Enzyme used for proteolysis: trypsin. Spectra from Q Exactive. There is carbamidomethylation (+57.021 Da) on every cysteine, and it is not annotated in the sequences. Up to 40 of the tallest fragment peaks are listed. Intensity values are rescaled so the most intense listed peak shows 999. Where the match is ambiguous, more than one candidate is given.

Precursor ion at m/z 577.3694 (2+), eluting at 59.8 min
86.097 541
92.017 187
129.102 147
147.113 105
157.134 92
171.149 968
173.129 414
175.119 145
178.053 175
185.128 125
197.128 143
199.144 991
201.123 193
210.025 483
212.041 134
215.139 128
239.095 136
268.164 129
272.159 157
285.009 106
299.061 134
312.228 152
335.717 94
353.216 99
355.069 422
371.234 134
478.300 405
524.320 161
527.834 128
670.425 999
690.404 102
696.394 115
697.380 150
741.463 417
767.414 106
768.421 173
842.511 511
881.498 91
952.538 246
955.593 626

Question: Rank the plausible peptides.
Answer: VVLTAPGKGALK, 99%

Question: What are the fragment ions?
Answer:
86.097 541 immonium L/I
92.017 187 n/a
129.102 147 y1-H2O
147.113 105 y1
157.134 92 internal AL-CO
171.149 968 a2
173.129 414 n/a
175.119 145 n/a
178.053 175 n/a
185.128 125 internal AL
197.128 143 internal LT-H2O
199.144 991 b2
201.123 193 n/a
210.025 483 n/a
212.041 134 n/a
215.139 128 internal LT
239.095 136 n/a
268.164 129 n/a
272.159 157 n/a
285.009 106 n/a
299.061 134 n/a
312.228 152 b3
335.717 94 y7^2
353.216 99 n/a
355.069 422 n/a
371.234 134 y8^2
478.300 405 y10^2
524.320 161 internal PGKGAL
527.834 128 y11^2
670.425 999 y7
690.404 102 n/a
696.394 115 n/a
697.380 150 n/a
741.463 417 y8
767.414 106 n/a
768.421 173 n/a
842.511 511 y9
881.498 91 n/a
952.538 246 n/a
955.593 626 y10

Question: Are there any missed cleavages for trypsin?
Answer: 1, C-terminal to K8.

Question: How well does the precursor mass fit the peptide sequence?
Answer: Theory gives m/z 577.3688; the error is then +1.0 ppm.

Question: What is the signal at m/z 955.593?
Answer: Ion: y10. m/z: 955.593. Corresponds to the last 10 residues (LTAPGKGALK), charge 1+.